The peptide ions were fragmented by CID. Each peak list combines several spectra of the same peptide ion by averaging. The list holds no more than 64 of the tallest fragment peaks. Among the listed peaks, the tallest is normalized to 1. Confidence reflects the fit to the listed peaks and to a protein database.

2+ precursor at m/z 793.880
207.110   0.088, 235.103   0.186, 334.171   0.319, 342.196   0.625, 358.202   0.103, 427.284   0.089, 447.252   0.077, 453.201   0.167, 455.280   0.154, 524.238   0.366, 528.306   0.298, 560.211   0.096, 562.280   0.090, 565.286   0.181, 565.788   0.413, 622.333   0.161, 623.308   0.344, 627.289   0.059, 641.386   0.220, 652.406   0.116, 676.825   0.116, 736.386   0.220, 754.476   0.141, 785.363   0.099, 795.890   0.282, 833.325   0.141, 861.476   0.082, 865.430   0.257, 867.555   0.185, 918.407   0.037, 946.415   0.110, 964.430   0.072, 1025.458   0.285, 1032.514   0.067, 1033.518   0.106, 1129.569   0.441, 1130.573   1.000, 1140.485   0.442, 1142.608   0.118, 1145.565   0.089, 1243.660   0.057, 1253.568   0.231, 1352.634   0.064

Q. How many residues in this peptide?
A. The peptide is 13 residues long.

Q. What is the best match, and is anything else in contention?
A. SFVLDC[+57.0215]EIVAYDR
Confidence: 0.99

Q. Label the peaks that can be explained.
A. 207.110 (a2), 235.103 (b2), 334.171 (b3), 342.196 (int EIV), 447.252 (b4), 453.201 (y3), 524.238 (y4), 562.280 (b5), 623.308 (y5), 627.289 (y10²⁺), 676.825 (y11²⁺), 736.386 (y6), 785.363 (precursor-NH3²⁺), 865.430 (y7), 946.415 (b8-H2O), 964.430 (b8), 1025.458 (y8), 1140.485 (y9), 1253.568 (y10), 1352.634 (y11)

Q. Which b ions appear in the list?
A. b2, b3, b4, b5 and b8.